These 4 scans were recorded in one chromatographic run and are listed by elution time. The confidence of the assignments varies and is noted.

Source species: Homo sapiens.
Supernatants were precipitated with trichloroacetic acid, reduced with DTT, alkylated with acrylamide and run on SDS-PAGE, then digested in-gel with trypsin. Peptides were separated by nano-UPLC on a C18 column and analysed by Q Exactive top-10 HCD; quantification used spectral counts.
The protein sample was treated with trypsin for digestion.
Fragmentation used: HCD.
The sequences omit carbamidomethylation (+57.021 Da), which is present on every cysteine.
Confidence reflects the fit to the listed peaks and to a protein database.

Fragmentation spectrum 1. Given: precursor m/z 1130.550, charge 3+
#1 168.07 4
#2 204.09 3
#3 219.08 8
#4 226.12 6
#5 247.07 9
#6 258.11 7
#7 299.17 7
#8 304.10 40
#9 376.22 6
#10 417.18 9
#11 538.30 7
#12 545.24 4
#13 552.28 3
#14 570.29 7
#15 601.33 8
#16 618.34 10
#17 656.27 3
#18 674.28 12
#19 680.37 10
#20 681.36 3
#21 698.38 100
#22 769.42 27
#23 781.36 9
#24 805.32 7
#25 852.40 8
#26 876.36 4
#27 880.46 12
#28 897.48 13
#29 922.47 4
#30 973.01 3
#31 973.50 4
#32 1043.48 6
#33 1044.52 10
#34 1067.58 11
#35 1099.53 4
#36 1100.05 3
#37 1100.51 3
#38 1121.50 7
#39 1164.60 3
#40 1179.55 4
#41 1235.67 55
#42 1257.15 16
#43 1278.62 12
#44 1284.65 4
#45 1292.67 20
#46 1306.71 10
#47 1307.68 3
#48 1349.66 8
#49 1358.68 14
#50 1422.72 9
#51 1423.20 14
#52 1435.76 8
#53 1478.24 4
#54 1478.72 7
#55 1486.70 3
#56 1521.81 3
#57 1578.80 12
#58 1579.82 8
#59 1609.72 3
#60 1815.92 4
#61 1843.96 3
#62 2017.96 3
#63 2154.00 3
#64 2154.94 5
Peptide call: DMGLQEMAGQLQAATHQGSGAAPAGIQAPPQSAAK selected as M+1, probability 85%; none of these, probability 15%
Peaks accounted for:
219.08 a2
226.12 internal PQ
247.07 b2
258.11 internal QE
299.17 internal GLQ
304.10 b3
376.22 y4
417.18 b4
538.30 internal PAGIQA
545.24 b5
552.28 internal PPQSAA
601.33 y6
618.34 y13^2
656.27 b6-18
674.28 b6
680.37 y7-18
681.36 y7-17
698.38 y7
769.42 y8
805.32 b7
876.36 b8
880.46 y9-17
897.48 y9
922.47 y20^2
973.01 y21^2
1067.58 y11
1099.53 y24-17^2
1164.60 y25^2
1235.67 y13
1257.15 y27^2
1292.67 y28^2
1306.71 y14
1349.66 y29-17^2
1422.72 y30^2
1478.24 y31-17^2
1521.81 y17
1578.80 y18
1843.96 y20
2154.00 b22

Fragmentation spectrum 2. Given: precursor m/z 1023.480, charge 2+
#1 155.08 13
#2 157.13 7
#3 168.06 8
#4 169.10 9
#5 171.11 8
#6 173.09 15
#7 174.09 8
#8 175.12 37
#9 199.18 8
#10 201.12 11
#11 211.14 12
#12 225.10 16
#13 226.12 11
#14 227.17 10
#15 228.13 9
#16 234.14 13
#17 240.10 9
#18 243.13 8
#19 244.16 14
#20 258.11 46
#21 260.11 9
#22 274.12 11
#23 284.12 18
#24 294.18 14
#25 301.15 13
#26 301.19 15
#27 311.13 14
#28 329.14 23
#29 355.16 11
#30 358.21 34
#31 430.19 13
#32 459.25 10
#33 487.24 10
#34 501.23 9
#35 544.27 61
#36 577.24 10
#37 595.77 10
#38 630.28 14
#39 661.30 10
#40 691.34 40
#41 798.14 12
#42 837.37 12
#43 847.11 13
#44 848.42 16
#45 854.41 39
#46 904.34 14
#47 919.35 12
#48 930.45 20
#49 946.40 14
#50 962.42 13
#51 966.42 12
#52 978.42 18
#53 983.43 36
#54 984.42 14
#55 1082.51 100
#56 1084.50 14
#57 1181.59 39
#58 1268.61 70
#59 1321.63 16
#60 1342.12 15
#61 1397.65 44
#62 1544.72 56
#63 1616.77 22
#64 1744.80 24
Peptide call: TAQEAFESVVEYFGENPK selected as M+1, probability 90%
Peaks accounted for:
155.08 b2-18
173.09 b2
240.10 internal QE-18
244.16 y2
258.11 internal QE
284.12 b3-17
301.15 b3
311.13 internal AQE-18
329.14 internal AQE
358.21 y3
430.19 b4
487.24 y4
501.23 b5
544.27 y5
630.28 b6-18
691.34 y6
837.37 y7-17
854.41 y7
966.42 y8-17
1082.51 y9
1181.59 y10
1268.61 y11
1397.65 y12
1544.72 y13
1744.80 y15

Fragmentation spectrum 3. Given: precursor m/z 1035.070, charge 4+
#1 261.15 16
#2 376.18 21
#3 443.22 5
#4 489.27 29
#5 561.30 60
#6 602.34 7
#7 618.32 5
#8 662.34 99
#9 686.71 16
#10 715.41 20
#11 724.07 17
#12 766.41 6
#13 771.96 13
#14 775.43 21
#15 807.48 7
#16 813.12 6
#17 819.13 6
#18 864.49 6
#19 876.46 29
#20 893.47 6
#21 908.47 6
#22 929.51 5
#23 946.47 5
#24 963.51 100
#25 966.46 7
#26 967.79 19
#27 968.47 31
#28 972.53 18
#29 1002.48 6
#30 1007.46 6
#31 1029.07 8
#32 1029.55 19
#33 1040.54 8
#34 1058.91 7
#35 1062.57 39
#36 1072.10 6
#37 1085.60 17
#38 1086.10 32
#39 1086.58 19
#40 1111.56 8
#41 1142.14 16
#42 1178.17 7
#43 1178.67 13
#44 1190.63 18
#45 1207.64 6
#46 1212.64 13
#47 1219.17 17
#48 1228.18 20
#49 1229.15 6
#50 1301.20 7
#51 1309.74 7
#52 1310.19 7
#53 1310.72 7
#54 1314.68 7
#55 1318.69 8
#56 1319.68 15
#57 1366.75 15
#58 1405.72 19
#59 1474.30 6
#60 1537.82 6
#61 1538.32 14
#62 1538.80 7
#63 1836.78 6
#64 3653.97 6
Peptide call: AKNEPVDRPPVLLIANSQ(deam)NILATYLSGAQVSTITPTSTR, probability 40%; AKNEPVDRPPVLLIANSQNILATYLSGAQVSTITPTSTR selected as M+1, probability 35%; AKNEPVDRPPVLLIAN(deam)SQNILATYLSGAQVSTITPTSTR, probability 5%; AKNEPVDRPPVLLIANSQN(deam)ILATYLSGAQVSTITPTSTR, probability 5%
Peaks accounted for, taking the likeliest candidate:
443.22 b4
561.30 y5
662.34 y6
686.71 b19^3
715.41 b13^2
771.96 b14^2
775.43 y7
807.48 b15^2
864.49 b16^2
876.46 y8
946.47 y9-17
963.51 y9
972.53 b18^2
1029.55 b19^2
1058.91 b30^3
1062.57 y10
1086.10 b20^2
1086.58 b10-18
1178.17 b22^2
1190.63 y11
1301.20 b24-18^2
1310.19 b24^2
1318.69 y13
1366.75 b25^2
1405.72 y14
1474.30 b28^2
1538.32 b29^2

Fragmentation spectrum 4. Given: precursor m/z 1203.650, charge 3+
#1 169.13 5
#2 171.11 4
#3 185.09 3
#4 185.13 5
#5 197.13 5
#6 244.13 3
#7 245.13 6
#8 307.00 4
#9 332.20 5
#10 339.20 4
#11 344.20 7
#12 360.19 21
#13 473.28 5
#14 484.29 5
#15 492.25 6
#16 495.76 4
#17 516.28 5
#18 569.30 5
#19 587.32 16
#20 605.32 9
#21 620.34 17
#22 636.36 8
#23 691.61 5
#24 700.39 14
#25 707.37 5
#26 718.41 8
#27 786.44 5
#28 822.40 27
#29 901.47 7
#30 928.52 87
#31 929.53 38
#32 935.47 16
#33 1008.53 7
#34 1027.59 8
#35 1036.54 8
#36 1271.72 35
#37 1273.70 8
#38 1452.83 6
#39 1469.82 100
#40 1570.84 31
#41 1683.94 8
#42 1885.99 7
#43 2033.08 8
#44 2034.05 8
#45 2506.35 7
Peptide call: LAATTFISQGIPVYLFSDITPTPFVPFTVSHLK selected as M+1, probability 55%; LAATTFISQ(deam)GIPVYLFSDITPTPFVPFTVSHLK, probability 30%
Deamidation and a 13C precursor both add about 1 Da.
Peaks accounted for, taking the likeliest candidate:
169.13 internal PV-28
171.11 internal GI
185.13 b2
197.13 internal PV
245.13 internal PF
339.20 b4-18
344.20 internal PFV
360.19 internal PVY
484.29 y4
587.32 b6-18
605.32 b6
620.34 internal PVYLF
636.36 y11^2
700.39 b7-18
707.37 internal PVYLFS
718.41 b7
928.52 y8
1008.53 y18-17^2
1027.59 y9
1271.72 y11
1469.82 y13
1570.84 y14
1683.94 y15
1885.99 y17
2033.08 y18